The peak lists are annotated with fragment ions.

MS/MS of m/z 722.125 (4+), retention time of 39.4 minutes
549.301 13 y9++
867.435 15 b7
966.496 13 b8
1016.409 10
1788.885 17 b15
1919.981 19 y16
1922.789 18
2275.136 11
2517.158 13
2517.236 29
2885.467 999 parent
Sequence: RQPQEEVVHEDQGKKPQDQLVIER - 0.60

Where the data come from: This sample is of Homo sapiens origin. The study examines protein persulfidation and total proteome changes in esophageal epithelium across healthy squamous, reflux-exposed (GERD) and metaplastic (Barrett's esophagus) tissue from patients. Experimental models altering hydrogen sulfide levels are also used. Experimental condition: material: esophageal biopsy. Proteolysis was carried out with trypsin. Recorded on timsTOF Pro 2.